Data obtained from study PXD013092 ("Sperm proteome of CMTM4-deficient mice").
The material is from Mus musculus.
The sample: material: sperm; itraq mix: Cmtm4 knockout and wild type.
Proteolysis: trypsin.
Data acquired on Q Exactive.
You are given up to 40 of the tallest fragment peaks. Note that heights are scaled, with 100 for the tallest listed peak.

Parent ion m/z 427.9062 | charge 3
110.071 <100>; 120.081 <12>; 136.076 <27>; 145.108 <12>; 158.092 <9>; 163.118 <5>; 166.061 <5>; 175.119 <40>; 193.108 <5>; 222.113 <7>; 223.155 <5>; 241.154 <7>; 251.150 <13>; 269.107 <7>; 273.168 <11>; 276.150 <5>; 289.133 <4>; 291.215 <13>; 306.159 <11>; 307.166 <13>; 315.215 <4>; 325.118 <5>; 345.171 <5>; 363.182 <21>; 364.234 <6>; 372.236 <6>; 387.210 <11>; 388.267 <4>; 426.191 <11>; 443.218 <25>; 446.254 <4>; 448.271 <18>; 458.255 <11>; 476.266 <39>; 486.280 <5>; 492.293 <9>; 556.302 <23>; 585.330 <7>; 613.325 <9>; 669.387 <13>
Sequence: [iTRAQ4plex]-MSIHLIHMR - almost certain
Modified residues: an iTRAQ 4-plex tag on the N-terminus
Chemical formula: C53[13C]3H96N17[15N]O12S2
Monoisotopic mass: 1280.6968 Da
Precursor mass error: +0.0 ppm
Share of listed intensity explained: 76%
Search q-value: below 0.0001
From protein: HIG1 domain family member 1A, mitochondrial (Higd1a, Q9JLR9)
Position in protein: 56-64
Neutral mass: 1280.697 Da
Residues the ladder does not order: none
Matched peaks: 110.071 = imm(H), 145.108 = cleaved tag, 158.092 = y1-NH3, 175.119 = y1, 222.113 = y3++, 223.155 = internal IH-CO, 251.150 = internal IH, 269.107 = internal HM, 276.150 = b1, 289.133 = y2-NH3, 306.159 = y2, 307.166 = b4++, 345.171 = b2-H2O, 363.182 = b2, 364.234 = internal IHL, 426.191 = y3-NH3, 443.218 = y3, 448.271 = a3, 458.255 = b3-H2O, 476.266 = b3, 556.302 = y4, 585.330 = a4, 613.325 = b4, 669.387 = y5